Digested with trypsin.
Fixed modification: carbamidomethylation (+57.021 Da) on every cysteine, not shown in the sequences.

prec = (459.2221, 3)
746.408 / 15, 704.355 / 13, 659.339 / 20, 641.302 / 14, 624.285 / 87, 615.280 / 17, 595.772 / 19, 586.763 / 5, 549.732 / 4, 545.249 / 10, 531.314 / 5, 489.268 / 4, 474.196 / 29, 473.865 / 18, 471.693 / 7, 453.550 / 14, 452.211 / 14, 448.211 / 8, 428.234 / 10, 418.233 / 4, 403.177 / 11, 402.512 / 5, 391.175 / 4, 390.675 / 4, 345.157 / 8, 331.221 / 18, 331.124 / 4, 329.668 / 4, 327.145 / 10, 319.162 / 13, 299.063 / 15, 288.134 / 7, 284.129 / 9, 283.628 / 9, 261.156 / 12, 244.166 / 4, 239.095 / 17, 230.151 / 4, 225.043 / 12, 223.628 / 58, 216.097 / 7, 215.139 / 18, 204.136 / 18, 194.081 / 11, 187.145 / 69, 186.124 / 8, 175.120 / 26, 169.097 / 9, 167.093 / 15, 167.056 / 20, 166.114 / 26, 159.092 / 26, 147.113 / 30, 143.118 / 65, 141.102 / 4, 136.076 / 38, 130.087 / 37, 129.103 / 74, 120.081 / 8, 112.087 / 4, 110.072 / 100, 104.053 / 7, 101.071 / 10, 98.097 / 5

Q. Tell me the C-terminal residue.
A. Arginine, R.

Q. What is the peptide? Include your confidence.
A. {"KGTWMNPDDRR": "confident"}

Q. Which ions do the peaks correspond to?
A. imm M = 104.053, imm R-NH3 = 112.087, imm W = 159.092, y2²⁺ = 166.114, b2-NH3 = 169.097, y1 = 175.120, b2 = 186.124, y3²⁺ = 223.628, internal GTW-H2O = 327.145, y5²⁺ = 329.668, y2 = 331.221, internal GTW = 345.157, y3-H2O = 428.234, y7²⁺ = 452.211, p-NH3³⁺ = 453.550, y8²⁺ = 545.249, y9-H2O²⁺ = 586.763, y9²⁺ = 595.772, y10-H2O²⁺ = 615.280, y10²⁺ = 624.285, y5-NH3 = 641.302

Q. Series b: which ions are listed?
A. b2.

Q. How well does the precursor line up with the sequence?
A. Calculated m/z: 459.2227; error: -1.3 ppm.

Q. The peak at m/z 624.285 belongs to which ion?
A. Ion: y10²⁺. m/z: 624.285. Corresponds to the last 10 residues (GTWMNPDDRR), charge 2+.